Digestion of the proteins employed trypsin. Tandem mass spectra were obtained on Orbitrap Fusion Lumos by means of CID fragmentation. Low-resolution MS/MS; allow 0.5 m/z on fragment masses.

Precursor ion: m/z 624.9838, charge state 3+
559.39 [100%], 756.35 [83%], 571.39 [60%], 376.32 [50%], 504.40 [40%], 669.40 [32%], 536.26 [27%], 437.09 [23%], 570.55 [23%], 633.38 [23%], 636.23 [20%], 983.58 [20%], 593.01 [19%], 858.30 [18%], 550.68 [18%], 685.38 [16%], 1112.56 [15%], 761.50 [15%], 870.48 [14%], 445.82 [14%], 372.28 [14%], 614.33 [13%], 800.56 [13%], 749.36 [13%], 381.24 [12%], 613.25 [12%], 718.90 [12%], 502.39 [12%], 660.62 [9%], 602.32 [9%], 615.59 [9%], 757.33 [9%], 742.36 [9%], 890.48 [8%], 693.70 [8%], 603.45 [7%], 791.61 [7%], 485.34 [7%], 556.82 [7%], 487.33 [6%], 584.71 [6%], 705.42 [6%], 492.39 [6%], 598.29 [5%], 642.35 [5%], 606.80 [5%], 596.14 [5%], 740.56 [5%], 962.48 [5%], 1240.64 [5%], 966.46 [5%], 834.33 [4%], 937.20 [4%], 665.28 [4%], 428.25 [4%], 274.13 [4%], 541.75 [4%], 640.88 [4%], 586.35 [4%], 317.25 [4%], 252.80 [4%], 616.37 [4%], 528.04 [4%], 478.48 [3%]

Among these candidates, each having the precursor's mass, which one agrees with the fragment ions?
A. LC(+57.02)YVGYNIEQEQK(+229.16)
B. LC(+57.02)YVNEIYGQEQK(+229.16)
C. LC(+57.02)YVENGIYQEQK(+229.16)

Option A. Matched b and y ions per candidate: 24 for A, 15 for B and 16 for C.

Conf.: almost certain, 99%
Peaks accounted for:
y2++ 252.80
b2 274.13
y3++ 317.25
y1 376.32
y4++ 381.24
b3 437.09
y5++ 445.82
y2-NH3 487.33
b8++ 492.39
y6++ 502.39
y2 504.40
b4 536.26
b9++ 556.82
y7++ 559.39
y3 633.38
y8++ 640.88
y9-H2O++ 660.62
y9++ 669.40
b11++ 685.38
y10++ 718.90
b12-H2O++ 740.56
b12++ 749.36
b6 756.35
b6 M+1 757.33
y4 761.50
y11++ 800.56
b7 870.48
y5 890.48
b8-NH3 966.46
b8 983.58
b9 1112.56
b10 1240.64